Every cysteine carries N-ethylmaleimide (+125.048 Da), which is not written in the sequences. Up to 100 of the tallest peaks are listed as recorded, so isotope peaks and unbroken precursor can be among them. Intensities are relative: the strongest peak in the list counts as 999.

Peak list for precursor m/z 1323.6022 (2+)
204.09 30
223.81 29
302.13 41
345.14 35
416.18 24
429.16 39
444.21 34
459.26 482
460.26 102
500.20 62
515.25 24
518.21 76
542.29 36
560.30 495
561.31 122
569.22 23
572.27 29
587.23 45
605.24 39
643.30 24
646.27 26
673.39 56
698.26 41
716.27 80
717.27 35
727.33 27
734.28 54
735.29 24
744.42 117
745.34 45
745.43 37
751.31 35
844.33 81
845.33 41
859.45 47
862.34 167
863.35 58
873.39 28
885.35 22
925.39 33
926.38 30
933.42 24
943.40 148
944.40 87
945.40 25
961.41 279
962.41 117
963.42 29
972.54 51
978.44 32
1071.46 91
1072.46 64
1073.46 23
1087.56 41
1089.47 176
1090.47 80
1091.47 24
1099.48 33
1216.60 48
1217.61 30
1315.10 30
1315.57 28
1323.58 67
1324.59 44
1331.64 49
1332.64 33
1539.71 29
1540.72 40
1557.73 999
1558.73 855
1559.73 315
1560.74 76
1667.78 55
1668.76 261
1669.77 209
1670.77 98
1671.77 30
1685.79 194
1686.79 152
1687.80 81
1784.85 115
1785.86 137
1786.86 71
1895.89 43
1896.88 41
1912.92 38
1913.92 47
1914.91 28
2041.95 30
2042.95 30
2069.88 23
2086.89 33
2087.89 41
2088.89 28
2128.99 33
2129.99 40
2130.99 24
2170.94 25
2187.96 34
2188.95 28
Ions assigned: y4 459.26, y5 560.30, y6 673.39, y7 744.42, y8 859.45, y9 972.54, y10 1087.56, y11 1216.60, y12 1331.64, y14 1557.73, y15 1685.79, y16 1784.85, y17 1912.92, y18 2041.95, y19 2128.99, b5 518.21, b6 605.24, b7 734.28, b8 862.34, b9 961.41, b10 1089.47, b12 1315.57, b19 2086.89, y5-H2O 542.29, y14-H2O 1539.71, y15-H2O 1667.78, y15-NH3 1668.76, y17-NH3 1895.89, b4-H2O 429.16, b5-H2O 500.20, b6-H2O 587.23, b7-H2O 716.27, b8-H2O 844.33, b9-H2O 943.40, b10-H2O 1071.46, b19-NH3 2069.88, a9 933.42, int(TEA) 302.13, int(SEQ) 345.14, int(ASEQ) 416.18, int(SEQV) 444.21, y4 isotope 460.26, y5 isotope 561.31, b7-H2O isotope 717.27, b7 isotope 735.29, y7 isotope 745.43, b8-H2O isotope 845.33, b8 isotope 863.35, b9-H2O isotope 944.40, b9-H2O 2nd isotope 945.40, b9 isotope 962.41, b9 2nd isotope 963.42, b10-H2O isotope 1072.46, b10-H2O 2nd isotope 1073.46, b10 isotope 1090.47, b10 2nd isotope 1091.47, y11 isotope 1217.61, y12 isotope 1332.64, y14-H2O isotope 1540.72, y14 isotope 1558.73, y14 2nd isotope 1559.73, y14 3rd isotope 1560.74, y15-NH3 isotope 1669.77, y15-NH3 2nd isotope 1670.77, y15-NH3 3rd isotope 1671.77, y15 isotope 1686.79, y15 2nd isotope 1687.80, y16 isotope 1785.86, y16 2nd isotope 1786.86, y17-NH3 isotope 1896.88, y17 isotope 1913.92, y17 2nd isotope 1914.91, y18 isotope 2042.95, b19 isotope 2087.89, b19 2nd isotope 2088.89, y19 isotope 2129.99, y19 2nd isotope 2130.99
Assignment: SETEASEQVQPEDEDLDAITPNTK
Match probability: 99%
Also possible: none
Modifications: none | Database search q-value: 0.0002 | From protein: Vacuolar protein sorting-associated protein 26 (Vps26, Q9W552) | Protein's organism: Drosophila melanogaster | Precursor neutral mass: 2645.190 Da | Order not fixed by the main ion series: S1-A5, P11-E12, P21-K24

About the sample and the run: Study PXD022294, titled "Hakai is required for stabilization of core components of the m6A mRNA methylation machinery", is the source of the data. Biological source: Drosophila melanogaster. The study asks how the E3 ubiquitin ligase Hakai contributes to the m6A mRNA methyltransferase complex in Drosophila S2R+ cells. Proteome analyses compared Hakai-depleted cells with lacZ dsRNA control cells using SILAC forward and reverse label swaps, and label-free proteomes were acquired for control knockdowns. Recorded for this sample: strain: S2R+; material: cells; silac mix: Hakai knockdown (heavy) vs lacZ control knockdown (light), forward. The sample was digested using trypsin. Spectra were acquired by HCD fragmentation; the instrument was Q Exactive Plus.